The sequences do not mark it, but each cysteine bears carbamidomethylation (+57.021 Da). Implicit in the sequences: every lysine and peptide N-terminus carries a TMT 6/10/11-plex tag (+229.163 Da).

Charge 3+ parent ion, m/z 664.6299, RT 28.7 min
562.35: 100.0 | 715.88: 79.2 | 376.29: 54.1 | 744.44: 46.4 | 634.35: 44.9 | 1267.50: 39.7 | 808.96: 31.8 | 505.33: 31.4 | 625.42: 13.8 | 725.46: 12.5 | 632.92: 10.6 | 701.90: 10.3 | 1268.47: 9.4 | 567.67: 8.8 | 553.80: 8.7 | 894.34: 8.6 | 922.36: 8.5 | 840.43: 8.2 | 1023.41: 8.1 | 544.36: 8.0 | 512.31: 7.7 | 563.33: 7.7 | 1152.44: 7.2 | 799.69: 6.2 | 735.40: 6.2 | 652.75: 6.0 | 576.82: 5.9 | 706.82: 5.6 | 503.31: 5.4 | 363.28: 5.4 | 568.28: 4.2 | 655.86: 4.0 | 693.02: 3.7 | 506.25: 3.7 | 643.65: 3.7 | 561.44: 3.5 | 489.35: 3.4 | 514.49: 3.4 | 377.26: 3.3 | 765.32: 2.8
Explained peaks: 376.29 = y1; 505.33 = y2; 562.35 = y3; 725.46 = y4; 363.28 = y4++; 840.43 = y5; 765.32 = b4; 894.34 = b5; 1023.41 = b6; 512.31 = b6++; 1152.44 = b7; 576.82 = b7++; 1267.50 = b8; 634.35 = b8++; 715.88 = b9++; 744.44 = b10++; 808.96 = b11++; 544.36 = y3-H2O; 503.31 = b6-H2O++; 567.67 = b7-H2O++; 625.42 = b8-H2O++; 706.82 = b9-H2O++; 735.40 = b10-H2O++; 377.26 = y1 iso1; 506.25 = y2 iso1; 563.33 = y3 iso1; 1268.47 = b8 iso1
Suggested sequence: TCNCET(fo)EDYGEK - 60%; alternatively T(fo)CNCETEDYGEK - 30%
Positional isomers that this scan does not fully resolve.
Source protein: Heterogeneous nuclear ribonucleoprotein U (HNRNPU, Q00839)
Protein positions: 388-399

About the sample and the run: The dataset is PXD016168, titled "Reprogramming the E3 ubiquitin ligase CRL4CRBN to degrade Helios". The sample was sourced from Homo sapiens. The protease here was trypsin. For these measurements the instrument was Orbitrap Fusion Lumos and fragmentation was done by CID. Expect fragment mass errors of up to 0.5 m/z.